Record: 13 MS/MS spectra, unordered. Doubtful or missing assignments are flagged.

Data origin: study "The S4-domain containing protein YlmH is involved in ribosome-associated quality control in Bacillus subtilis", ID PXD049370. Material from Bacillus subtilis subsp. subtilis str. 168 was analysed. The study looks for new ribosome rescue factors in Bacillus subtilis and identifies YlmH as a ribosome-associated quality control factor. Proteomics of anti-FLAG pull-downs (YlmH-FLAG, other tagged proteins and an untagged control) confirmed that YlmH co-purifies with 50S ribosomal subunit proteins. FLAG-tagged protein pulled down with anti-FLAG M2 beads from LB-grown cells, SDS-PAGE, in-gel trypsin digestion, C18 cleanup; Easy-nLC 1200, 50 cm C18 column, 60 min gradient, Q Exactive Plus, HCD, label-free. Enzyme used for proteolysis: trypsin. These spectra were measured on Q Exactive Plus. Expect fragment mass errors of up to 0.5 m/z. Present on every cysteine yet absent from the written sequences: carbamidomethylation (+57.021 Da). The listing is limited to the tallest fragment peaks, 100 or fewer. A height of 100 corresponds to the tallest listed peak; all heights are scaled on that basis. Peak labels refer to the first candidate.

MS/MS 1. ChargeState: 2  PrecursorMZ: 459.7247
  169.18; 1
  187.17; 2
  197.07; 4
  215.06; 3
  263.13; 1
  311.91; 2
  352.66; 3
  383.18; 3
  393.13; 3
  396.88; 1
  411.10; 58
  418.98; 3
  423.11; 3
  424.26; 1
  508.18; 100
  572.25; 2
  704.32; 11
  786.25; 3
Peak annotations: y6 704.32, b2 215.06, b7 786.25, b2-H2O 197.07, a2 187.17, a4 383.18, y3 or b4 411.10, y4 or b5 508.18
Candidates, best first:
1. TLPVPMM(+15.99)N (65%)
2. TLPVPM(+15.99)MN (30%)
The doubt is over which residue is modified.
Protein match: Enolase (eno, P37869)

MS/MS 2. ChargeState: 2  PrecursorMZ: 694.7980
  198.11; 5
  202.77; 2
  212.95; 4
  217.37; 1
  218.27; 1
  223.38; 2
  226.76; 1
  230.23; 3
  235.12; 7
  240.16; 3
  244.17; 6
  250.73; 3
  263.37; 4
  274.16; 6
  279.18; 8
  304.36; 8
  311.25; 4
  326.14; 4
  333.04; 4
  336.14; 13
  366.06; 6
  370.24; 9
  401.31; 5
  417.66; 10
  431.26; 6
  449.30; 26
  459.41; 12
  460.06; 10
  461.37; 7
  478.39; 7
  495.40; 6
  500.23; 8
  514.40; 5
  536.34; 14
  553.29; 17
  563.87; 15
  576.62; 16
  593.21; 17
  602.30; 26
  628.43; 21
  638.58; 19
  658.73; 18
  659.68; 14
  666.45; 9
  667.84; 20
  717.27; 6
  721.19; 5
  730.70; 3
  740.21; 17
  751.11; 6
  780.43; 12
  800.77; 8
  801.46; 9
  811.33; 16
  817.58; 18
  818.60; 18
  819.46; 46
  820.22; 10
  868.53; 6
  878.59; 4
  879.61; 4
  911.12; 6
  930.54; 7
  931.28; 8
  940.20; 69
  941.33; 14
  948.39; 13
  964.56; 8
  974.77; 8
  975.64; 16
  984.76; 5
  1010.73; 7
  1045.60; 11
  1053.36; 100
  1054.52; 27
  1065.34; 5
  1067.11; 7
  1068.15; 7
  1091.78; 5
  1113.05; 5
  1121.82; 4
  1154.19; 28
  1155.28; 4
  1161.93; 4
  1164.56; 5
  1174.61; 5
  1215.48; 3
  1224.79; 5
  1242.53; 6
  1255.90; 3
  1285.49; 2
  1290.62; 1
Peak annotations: y2 235.12, y3 336.14, y4 449.30, b6 593.21, b7 740.21, b8 811.33, b9 940.20, b10 1053.36, y4-H2O 431.26, b5-H2O 460.06, b9 isotope 941.33, b10 isotope 1054.52
Candidates, best first:
1. GMTTSDFAEITTD (99%)
Share of listed intensity explained: 32%
Protein match: Large ribosomal subunit protein uL2 (rplB, P42919)

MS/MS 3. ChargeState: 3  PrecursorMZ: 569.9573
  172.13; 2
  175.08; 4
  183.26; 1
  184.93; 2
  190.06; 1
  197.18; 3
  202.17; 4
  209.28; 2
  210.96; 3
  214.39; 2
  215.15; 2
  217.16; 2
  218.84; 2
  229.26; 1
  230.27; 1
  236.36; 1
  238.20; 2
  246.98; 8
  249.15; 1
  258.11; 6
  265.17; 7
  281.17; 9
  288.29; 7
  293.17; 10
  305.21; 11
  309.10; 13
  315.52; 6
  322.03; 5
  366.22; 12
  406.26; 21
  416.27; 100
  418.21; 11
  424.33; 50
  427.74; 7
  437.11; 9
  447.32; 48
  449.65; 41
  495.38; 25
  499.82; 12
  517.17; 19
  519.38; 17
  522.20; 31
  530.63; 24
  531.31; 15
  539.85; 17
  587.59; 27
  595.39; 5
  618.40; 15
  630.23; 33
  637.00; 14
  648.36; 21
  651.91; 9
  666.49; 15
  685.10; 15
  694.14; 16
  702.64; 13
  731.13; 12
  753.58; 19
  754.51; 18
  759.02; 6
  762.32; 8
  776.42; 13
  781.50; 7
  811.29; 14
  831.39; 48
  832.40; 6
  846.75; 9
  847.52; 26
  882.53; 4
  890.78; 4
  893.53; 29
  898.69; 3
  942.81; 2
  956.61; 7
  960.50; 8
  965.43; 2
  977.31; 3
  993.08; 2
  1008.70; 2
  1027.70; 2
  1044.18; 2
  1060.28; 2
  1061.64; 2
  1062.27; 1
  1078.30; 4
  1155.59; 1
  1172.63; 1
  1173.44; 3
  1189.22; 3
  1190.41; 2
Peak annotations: y3 305.21, y4 406.26, y5 519.38, y6 648.36, y8 776.42, y10 977.31, y11 2+ 539.85, b3 418.21, b4 517.17, b5 630.23, b9 2+ 495.38, b11 2+ 595.39, b12 2+ 651.91, b14 2+ 731.13, b15 2+ 781.50, y10-NH3 960.50, y13-H2O 2+ 637.00, b10 2+ or y11-H2O 2+ 530.63, b13 2+ or y14 2+ 702.64
Candidates, best first:
1. (+42.01)-FNNVLTSNGAEITGTK (85%)
Share of listed intensity explained: 27%
Protein match: Small ribosomal subunit protein bS6 (rpsF, P21468)

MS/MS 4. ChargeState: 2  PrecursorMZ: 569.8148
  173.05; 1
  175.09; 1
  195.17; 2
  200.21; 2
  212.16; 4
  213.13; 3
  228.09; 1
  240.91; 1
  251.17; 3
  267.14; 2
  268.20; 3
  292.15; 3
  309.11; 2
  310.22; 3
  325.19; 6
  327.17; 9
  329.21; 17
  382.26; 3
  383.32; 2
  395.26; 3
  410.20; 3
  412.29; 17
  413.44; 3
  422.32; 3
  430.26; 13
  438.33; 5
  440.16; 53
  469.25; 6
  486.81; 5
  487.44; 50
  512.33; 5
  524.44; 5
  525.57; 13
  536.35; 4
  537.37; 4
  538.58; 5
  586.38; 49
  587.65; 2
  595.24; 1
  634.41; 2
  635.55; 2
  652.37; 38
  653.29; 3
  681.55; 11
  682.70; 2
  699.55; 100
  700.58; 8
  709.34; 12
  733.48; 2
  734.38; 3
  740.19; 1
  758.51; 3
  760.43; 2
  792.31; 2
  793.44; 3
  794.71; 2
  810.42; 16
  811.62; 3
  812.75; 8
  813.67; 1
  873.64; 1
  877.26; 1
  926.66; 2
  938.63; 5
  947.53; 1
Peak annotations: y1 175.09, y3 329.21, y4 430.26, y5 487.44, y6 586.38, y7 699.55, y10 2+ 512.33, b2 213.13, b3 327.17, b4 440.16, b6 652.37, b7 709.34, b8 810.42, y5-H2O 469.25, b3-H2O 309.11, b3-NH3 310.22, b4-H2O 422.32, b5-NH3 536.35, b8-NH3 793.44, y4-H2O or a4 412.29, b6 isotope 653.29, y7 isotope 700.58
Candidates, best first:
1. N(+0.98)PNIIVGTPGR (85%)
2. NPN(+0.98)IIVGTPGR (10%)
The doubt is over which residue is modified.
Share of listed intensity explained: 76%
Protein match: DEAD-box ATP-dependent RNA helicase CshA (cshA, P96614)

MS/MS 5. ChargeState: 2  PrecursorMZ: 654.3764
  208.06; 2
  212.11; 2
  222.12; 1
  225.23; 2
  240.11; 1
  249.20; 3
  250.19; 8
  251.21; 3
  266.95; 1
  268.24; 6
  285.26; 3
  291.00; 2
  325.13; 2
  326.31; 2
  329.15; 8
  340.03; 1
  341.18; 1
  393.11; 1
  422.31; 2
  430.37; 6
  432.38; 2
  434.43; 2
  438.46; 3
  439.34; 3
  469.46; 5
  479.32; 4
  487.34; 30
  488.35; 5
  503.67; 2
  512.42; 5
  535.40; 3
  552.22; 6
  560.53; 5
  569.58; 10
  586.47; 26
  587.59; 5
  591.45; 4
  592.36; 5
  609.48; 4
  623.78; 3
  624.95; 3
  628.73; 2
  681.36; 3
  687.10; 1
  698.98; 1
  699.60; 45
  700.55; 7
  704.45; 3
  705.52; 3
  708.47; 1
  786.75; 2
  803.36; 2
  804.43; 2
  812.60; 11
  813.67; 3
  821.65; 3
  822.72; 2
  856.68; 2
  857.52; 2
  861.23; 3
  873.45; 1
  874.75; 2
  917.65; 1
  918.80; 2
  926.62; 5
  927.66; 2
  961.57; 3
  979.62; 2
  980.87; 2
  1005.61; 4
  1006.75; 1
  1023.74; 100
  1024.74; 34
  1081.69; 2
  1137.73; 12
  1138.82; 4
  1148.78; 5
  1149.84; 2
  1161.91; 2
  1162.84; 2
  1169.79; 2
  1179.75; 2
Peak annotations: y3 329.15, y4 430.37, y5 487.34, y6 586.47, y7 699.60, y8 812.60, y9 926.62, y10 1023.74, y10 2+ 512.42, y11 1137.73, y11 2+ 569.58, b2 285.26, b5 609.48, b7 821.65, b9 979.62, y10-H2O 1005.61, b2-NH3 268.24, b4-NH3 479.32, b5-H2O 591.45, b5-NH3 592.36, b6-H2O 704.45, b6-NH3 705.52, b9-H2O 961.57, y5 isotope 488.35, y6 isotope 587.59, y7 isotope 700.55, y8 isotope 813.67, b7 isotope 822.72, y9 isotope 927.66, y10 isotope 1024.74, y11 isotope 1138.82
Candidates, best first:
1. (+42.01)-KNPNIIVGTPGR (90%)
Share of listed intensity explained: 75%
Protein match: DEAD-box ATP-dependent RNA helicase CshA (cshA, P96614)

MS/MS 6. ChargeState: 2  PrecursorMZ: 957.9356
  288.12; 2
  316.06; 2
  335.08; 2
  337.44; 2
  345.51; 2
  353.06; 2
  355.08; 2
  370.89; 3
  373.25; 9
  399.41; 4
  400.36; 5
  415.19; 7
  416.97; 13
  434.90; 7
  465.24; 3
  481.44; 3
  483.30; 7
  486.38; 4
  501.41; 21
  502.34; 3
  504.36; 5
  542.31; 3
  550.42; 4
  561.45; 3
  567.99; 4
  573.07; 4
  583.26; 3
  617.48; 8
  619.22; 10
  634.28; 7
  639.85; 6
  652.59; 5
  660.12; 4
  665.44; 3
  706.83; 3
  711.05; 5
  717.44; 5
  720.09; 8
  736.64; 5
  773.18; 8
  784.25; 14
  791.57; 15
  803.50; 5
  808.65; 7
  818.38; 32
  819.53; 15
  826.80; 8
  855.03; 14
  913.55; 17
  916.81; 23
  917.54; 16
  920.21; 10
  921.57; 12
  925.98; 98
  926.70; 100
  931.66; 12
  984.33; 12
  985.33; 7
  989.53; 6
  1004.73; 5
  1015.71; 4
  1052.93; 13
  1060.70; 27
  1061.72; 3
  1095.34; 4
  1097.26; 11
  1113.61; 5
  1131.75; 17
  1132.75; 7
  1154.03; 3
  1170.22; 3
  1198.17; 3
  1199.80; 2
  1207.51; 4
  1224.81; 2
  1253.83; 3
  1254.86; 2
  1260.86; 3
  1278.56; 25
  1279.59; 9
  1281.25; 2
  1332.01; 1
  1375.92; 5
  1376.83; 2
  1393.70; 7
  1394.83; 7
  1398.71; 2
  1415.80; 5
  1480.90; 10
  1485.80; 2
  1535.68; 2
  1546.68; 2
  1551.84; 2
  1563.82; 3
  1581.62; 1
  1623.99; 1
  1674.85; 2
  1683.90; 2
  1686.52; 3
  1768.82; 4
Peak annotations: y3 373.25, y4 501.41, y6 717.44, y7 818.38, y8 931.66, y9 1060.70, y10 1131.75, y11 1278.56, y11 2+ 639.85, y12 1393.70, y13 1480.90, y14 2+ 791.57, b7 784.25, b9 984.33, b10 1097.26, b16 1768.82, y4-H2O 483.30, y8-H2O 913.55, y10-H2O 1113.61, y14-H2O 1563.82, b3-H2O 316.06, b4-H2O 416.97, b5-H2O 504.36, b6-H2O 619.22, y4 isotope 502.34, y7 isotope 819.53, b9 isotope 985.33, y9 isotope 1061.72, y10 isotope 1132.75, y11 isotope 1279.59, y12 isotope 1394.83
Candidates, best first:
1. (+27.99)-GM(+15.99)TTSDFAEITTDKPEK (90%)
Share of listed intensity explained: 40%
Protein match: Large ribosomal subunit protein uL2 (rplB, P42919)

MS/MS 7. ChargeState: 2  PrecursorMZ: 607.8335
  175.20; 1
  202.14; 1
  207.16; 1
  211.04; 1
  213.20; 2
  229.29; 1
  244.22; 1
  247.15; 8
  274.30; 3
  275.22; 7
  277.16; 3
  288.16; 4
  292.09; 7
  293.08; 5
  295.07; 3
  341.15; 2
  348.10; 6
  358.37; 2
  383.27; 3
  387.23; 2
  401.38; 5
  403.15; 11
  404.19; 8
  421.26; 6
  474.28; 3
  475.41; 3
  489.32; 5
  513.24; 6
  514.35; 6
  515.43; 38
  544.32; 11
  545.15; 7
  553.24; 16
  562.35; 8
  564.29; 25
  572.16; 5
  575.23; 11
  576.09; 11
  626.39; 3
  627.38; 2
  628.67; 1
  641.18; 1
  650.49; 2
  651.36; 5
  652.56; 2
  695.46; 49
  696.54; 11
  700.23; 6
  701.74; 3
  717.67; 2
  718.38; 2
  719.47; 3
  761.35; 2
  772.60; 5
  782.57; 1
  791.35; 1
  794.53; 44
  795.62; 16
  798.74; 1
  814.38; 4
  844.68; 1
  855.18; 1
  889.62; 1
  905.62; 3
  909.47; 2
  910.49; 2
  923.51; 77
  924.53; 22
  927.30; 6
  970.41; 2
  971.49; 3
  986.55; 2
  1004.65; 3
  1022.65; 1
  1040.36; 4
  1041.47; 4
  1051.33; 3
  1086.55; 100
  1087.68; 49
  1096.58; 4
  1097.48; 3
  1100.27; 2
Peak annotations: y2 288.16, y3 401.38, y4 564.29, y5 695.46, y6 794.53, y7 923.51, y8 1086.55, b2 292.09, b3 421.26, b5 651.36, b6 814.38, y3-H2O 383.27, y7-H2O 905.62, b2-NH3 275.22, b3-H2O 403.15, b7-H2O 909.47, b7-NH3 910.49, y5 isotope 696.54, y6 isotope 795.62, y7 isotope 924.53, y8 isotope 1087.68
Candidates, best first:
1. KYEVMYIIR (99%)
Share of listed intensity explained: 64%
Protein match: Small ribosomal subunit protein bS6 (rpsF, P21468)

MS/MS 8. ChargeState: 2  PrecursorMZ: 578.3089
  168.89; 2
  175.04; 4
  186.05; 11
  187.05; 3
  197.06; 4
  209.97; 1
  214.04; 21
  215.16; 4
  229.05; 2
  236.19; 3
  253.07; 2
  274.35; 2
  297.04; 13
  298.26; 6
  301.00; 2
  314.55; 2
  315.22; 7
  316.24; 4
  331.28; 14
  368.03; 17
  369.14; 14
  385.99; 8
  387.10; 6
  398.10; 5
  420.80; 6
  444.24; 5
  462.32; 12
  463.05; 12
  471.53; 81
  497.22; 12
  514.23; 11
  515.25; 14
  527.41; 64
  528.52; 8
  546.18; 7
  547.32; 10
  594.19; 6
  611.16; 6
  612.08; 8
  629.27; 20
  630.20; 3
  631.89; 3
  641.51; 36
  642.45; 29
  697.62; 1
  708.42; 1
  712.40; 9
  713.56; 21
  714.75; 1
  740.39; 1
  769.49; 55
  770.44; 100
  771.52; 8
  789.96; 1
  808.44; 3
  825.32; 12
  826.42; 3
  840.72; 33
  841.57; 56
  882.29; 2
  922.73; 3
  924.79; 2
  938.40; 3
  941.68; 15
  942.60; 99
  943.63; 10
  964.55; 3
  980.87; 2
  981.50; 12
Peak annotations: y1 175.04, y2 274.35, y3 331.28, y5 527.41, y7 713.56, y8 770.44, y9 841.57, y10 942.60, b2 214.04, b3 315.22, b6 514.23, b7 629.27, b9 825.32, b10 882.29, b11 981.50, b2-NH3 197.06, b3-H2O 297.04, b6-NH3 497.22, b8-H2O 708.42, b9-NH3 808.44, b11-NH3 964.55, a2 186.05, y5 isotope 528.52, b7 isotope 630.20, y7 isotope 714.75, y8 isotope 771.52, b9 isotope 826.42, y10 isotope 943.63
Candidates, best first:
1. NVTAGAN(+0.98)PVGVR (55%)
2. N(+0.98)VTAGANPVGVR (25%)
The doubt is over which residue is modified.

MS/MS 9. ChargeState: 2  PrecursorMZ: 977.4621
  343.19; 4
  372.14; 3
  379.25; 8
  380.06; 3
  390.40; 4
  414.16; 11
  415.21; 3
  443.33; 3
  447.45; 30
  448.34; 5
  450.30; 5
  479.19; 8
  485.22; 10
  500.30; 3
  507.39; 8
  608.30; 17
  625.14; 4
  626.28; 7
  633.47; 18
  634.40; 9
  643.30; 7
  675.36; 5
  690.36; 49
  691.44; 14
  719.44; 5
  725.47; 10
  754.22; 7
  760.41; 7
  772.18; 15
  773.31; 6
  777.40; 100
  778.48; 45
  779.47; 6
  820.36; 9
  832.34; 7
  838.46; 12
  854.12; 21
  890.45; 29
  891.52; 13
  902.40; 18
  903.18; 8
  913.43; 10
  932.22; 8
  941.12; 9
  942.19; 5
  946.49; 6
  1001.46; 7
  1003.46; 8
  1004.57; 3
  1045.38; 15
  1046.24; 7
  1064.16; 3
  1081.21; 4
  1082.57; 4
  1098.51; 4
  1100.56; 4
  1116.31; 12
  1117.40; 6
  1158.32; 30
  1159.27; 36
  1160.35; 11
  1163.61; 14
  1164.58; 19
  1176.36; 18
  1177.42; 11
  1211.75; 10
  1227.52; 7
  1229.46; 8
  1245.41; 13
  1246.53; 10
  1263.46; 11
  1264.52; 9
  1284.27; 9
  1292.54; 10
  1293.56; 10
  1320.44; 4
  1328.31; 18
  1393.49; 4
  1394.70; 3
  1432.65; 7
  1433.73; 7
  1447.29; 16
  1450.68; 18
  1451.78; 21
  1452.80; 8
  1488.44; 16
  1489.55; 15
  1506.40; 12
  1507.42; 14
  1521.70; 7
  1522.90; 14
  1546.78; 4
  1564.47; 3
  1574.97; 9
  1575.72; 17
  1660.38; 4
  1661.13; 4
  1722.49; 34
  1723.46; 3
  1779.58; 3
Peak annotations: y11 1229.46, b8 854.12, b10 1116.31, b13 1447.29, b15 1575.72, b16 1722.49, b17 1779.58, y12 or b12-H2O 1328.31, b10 isotope 1117.40, b16 isotope 1723.46
Candidates, best first:
1. (+27.99)-GNPTVEVEVYTETGAFGR (90%)
Share of listed intensity explained: 12%
Protein match: Enolase (eno, P37869)

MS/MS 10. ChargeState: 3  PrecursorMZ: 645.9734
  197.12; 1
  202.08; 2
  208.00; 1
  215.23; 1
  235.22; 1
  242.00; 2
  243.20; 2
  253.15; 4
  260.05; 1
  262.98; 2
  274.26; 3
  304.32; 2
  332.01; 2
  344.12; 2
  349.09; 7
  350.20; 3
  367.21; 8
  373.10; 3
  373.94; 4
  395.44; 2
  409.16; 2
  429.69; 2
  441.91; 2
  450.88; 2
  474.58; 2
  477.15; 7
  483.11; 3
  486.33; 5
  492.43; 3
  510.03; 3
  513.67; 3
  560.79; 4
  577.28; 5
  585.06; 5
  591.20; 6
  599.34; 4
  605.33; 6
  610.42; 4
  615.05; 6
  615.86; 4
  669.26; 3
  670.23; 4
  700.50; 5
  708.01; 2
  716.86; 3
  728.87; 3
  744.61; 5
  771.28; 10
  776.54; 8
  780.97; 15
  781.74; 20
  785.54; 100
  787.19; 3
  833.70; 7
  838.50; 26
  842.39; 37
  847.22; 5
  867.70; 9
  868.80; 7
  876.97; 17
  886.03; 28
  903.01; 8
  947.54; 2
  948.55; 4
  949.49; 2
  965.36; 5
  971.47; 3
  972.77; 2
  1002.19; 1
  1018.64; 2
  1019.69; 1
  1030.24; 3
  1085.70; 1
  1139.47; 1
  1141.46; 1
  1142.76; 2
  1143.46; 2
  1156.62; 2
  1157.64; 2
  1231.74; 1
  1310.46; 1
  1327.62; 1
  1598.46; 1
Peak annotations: y2 253.15, y3 367.21, y8 965.36, y12 2+ 669.26, b5 599.34, b6 670.23, b9 971.47, b12 2+ 700.50, b13 2+ 728.87, b14 2+ 785.54, b15 2+ 842.39, b16 2+ 886.03, y14-H2O 2+ 780.97, y14-NH3 2+ 781.74, y15-H2O 2+ 838.50, y16-H2O 2+ 903.01, b8-H2O 2+ 441.91, b14-H2O 2+ 776.54, b16-H2O 2+ 876.97, a7 771.28
Candidates, best first:
1. IEDQLAETAQYHGINSF (99%)
Share of listed intensity explained: 63%
Protein match: Enolase (eno, P37869)

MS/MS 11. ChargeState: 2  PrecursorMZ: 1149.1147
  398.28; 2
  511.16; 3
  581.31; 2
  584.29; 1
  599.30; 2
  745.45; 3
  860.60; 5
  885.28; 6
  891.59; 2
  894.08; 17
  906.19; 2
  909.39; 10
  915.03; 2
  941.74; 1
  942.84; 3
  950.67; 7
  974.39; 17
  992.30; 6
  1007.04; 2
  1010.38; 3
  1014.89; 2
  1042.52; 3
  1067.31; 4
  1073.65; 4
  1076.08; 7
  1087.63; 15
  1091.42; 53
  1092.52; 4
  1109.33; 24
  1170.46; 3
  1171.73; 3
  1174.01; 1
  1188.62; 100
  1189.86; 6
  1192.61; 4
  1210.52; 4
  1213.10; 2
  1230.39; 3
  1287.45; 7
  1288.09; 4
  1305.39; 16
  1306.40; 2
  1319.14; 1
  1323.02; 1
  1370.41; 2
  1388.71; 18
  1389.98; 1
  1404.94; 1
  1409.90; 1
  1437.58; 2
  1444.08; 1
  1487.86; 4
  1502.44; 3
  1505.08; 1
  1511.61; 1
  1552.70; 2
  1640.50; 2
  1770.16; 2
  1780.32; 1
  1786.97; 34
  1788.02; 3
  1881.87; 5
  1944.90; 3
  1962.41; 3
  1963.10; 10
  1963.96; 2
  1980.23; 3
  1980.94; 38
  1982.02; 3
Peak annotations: y7 745.45, y8 860.60, y9 974.39, y10 1087.63, y11 1188.62, y12 1287.45, y13 1388.71, y14 1487.86, y17 1786.97, y17 2+ 894.08, y18 2+ 950.67, y19 2+ 1014.89, b4 511.16, b8 909.39, b9 1010.38, b10 1109.33, b11 1210.52, b14 1552.70, b18 1980.94, y11-H2O 1170.46, y11-NH3 1171.73, b9-H2O 992.30, b10-H2O 1091.42, b11-H2O 1192.61, b18-H2O 1963.10, b10-H2O isotope 1092.52, y17 isotope 1788.02, b18 isotope 1982.02
Candidates, best first:
1. (+42.01)-LLEIPSDVTVTLNDNNTVAVK (70%)

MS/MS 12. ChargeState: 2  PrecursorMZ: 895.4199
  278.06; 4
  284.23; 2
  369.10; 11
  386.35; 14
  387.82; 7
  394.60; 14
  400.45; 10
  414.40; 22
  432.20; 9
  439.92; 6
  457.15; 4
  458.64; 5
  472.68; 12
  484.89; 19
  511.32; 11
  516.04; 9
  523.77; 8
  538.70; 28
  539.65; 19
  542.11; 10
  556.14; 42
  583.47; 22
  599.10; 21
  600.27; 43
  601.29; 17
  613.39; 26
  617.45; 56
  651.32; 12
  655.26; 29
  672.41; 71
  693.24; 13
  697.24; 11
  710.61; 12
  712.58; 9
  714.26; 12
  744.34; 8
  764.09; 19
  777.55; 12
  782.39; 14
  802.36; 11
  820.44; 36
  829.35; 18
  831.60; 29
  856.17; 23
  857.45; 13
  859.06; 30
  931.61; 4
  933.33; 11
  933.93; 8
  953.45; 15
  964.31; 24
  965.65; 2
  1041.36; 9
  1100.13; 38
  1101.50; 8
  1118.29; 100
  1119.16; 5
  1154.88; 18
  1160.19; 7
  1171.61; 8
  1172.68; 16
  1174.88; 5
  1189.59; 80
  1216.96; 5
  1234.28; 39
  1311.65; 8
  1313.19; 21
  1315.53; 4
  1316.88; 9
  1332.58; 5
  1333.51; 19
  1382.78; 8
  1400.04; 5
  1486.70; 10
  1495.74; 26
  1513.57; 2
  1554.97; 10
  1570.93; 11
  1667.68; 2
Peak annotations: y7 672.41, y10 933.33, y13 1234.28, y14 1333.51, b4 386.35, b5 457.15, b6 556.14, b7 613.39, b9 857.45, b12 1118.29, b13 1189.59, b16 1513.57, y7-NH3 655.26, y8-NH3 802.36, y14-H2O 1315.53, b4-NH3 369.10, b5-NH3 439.92, b11-H2O 953.45, b12-NH3 1101.50, b16-H2O 1495.74, b12 isotope 1119.16
Candidates, best first:
1. GLNTAVGDEGGFAPNLGSN (99%)
Share of listed intensity explained: 39%
Protein match: Enolase (eno, P37869)

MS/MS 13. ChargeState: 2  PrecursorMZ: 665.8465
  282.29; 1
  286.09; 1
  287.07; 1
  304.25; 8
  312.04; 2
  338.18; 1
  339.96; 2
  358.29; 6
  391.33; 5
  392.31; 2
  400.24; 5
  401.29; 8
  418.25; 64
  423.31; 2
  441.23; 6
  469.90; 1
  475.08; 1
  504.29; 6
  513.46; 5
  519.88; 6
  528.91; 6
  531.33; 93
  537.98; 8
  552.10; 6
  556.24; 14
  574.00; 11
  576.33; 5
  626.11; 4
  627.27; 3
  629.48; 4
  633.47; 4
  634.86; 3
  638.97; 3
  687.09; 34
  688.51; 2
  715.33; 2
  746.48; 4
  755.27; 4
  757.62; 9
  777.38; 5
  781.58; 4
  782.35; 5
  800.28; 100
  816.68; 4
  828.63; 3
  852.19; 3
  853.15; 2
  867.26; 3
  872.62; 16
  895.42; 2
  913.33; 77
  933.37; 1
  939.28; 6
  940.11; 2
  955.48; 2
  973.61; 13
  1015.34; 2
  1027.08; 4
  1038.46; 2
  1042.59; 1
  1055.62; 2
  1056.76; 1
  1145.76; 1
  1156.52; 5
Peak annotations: y2 304.25, y3 418.25, y4 531.33, y6 757.62, y7 872.62, y8 973.61, y9 2+ 537.98, b3 358.29, b5 574.00, b6 687.09, b7 800.28, b8 913.33, b10 1156.52, y3-H2O 400.24, y3-NH3 401.29, y4-H2O 513.46, y8-H2O 955.48, b4-H2O 441.23, b5-H2O 556.24, b7-H2O 782.35
Candidates, best first:
1. (+27.99)-DLTTDLIINER (90%)
Share of listed intensity explained: 79%
Protein match: Large ribosomal subunit protein bL17 (rplQ, P20277)